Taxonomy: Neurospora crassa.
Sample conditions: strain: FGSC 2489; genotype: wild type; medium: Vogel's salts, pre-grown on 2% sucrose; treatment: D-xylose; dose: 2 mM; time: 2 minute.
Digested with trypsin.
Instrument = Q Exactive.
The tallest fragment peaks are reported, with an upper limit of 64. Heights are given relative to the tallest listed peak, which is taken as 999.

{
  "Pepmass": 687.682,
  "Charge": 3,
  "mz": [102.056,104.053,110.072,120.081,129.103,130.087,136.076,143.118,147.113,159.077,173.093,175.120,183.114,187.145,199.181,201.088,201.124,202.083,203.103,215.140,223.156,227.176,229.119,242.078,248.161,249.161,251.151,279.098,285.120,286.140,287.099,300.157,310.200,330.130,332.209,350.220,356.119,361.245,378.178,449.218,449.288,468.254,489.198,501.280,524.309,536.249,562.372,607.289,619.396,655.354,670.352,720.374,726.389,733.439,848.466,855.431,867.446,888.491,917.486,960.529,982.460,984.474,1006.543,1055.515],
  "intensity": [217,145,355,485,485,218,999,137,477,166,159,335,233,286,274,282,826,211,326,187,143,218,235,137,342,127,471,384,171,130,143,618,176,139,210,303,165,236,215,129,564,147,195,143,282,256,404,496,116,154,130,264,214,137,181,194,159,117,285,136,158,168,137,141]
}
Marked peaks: 147.113 y1 +K; 248.161 y2 +T; 361.245 y3 +L; 524.309 y4 +Y; 655.354 y5 +M; 726.389 y6 +A; 855.431 y7 +E; 984.474 y8 +E; 1055.515 y9 +A; 607.289 y11++ +SA; 251.151 b2 +HL; 350.220 b3 +V; 449.288 b4 +V; 562.372 b5 +I; 619.396 b6 +G; 310.200 b6++; 733.439 b8 +GG; 848.466 b9 +D; 468.254 b10++ +S; 1006.543 b11 +A; 129.103 y1-H2O; 130.087 y1-NH3; 332.209 b3-H2O; 917.486 b10-H2O; 223.156 a2; 159.077 int. SA; 173.093 int. AE-CO; 187.145 int. LT-CO; 201.088 int. AE; 215.140 int. LT; 287.099 int. GGGD; 330.130 int. AEE; 102.056 imm(E); 104.053 imm(M); 110.072 imm(H); 136.076 imm(Y)
ID: HLVVIGGGDSAAEEAMYLTK (0.99)
Modified residues: none | Monoisotopic mass: 2060.0248 Da | Share of listed intensity explained: 59% | Protein's organism: Neurospora crassa